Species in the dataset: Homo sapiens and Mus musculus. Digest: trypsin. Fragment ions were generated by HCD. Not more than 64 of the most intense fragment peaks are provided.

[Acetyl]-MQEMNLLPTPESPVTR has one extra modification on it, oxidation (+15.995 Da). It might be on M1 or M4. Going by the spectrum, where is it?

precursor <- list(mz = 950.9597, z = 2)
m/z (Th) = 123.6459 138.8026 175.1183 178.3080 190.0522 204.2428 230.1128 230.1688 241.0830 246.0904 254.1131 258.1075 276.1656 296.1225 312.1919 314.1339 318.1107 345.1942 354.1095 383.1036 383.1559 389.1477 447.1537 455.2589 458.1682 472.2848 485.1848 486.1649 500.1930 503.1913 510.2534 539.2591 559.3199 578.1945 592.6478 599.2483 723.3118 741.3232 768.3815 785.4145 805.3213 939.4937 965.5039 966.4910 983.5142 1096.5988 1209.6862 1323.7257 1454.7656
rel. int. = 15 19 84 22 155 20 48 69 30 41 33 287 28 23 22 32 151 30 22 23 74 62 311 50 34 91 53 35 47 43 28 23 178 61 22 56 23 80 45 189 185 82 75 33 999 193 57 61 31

The answer is M1, corresponding to [Acetyl]-M[Oxidation]QEMNLLPTPESPVTR. b1 at 190.0522, b2 at 318.1107 and b3 at 447.1537 can be explained by M1 but not by M4.

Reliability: 0.99
Interpreted peaks:
175.1183 y1
190.0522 b1
230.1128 int(QE-CO)
246.0904 int(MN)
254.1131 b2-CH4SO
258.1075 int(QE)
276.1656 y2
296.1225 int(PES-H2O)
312.1919 int(LPT)
314.1339 int(PES)
318.1107 b2
383.1559 b3-CH4SO
389.1477 int(QEM)
447.1537 b3
455.2589 y4-NH3
472.2848 y4
503.1913 int(QEMN)
510.2534 int(PESPV)
559.3199 y5
578.1945 b4
741.3232 b6-CH4SO
768.3815 y7-NH3
785.4145 y7
805.3213 b6
965.5039 y9-H2O
966.4910 y9-NH3
983.5142 y9
1096.5988 y10
1209.6862 y11
1323.7257 y12
1454.7656 y13